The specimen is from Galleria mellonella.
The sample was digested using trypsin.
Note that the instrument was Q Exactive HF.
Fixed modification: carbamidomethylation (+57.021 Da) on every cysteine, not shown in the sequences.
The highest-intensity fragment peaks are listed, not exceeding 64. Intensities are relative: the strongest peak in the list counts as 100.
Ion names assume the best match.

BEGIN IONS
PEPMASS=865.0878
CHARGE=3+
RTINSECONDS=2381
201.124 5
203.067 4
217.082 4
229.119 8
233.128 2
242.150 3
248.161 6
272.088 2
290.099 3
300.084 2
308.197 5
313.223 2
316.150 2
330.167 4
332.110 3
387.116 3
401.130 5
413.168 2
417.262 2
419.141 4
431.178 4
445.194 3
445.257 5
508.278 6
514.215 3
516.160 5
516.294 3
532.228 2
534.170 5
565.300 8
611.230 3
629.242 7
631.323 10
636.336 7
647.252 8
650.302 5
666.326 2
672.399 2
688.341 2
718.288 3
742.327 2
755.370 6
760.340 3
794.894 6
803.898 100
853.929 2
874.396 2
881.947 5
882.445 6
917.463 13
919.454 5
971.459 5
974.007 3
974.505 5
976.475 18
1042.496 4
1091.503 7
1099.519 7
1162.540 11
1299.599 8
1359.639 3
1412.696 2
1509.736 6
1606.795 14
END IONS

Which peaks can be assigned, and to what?
248.161 → y2 +TK
508.278 → y4 +PY
565.300 → y5 +G
636.336 → y6 +A
919.454 → y9 +PGE
976.475 → y10 +G
1091.503 → y11 +D
1162.540 → y12 +A
1299.599 → y13 +H
650.302 → y13²⁺
1412.696 → y14 +L
1509.736 → y15 +P
755.370 → y15²⁺
1606.795 → y16 +P
803.898 → y16²⁺
881.947 → y18²⁺ +GV
917.463 → y19²⁺ +A
974.007 → y20²⁺ +I
229.119 → b2 +LD
316.150 → b3 +S
431.178 → b4 +D
647.252 → b6 +SE
760.340 → b7 +I
794.894 → y16-H2O²⁺
413.168 → b4-H2O
629.242 → b6-H2O
742.327 → b7-H2O
201.124 → a2
203.067 → internal DS
217.082 → internal SE
242.150 → internal IAG
272.088 → internal SDS-H2O
290.099 → internal SDS
308.197 → internal PPL
330.167 → internal SEI
332.110 → internal DSE
419.141 → internal SDSE
445.194 → internal DSEI
445.257 → internal PPLH
516.294 → internal PPLHA
631.323 → internal PPLHAD
882.445 → y18²⁺ isotope
974.505 → y20²⁺ isotope

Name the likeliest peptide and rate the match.
1. LDSDSEIAGVPPLHADGPGEAGPYTK [99%]

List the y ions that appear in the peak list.
y2, y4, y5, y6, y9, y10, y11, y12, y13, y14, y15, y16, y18, y19 and y20.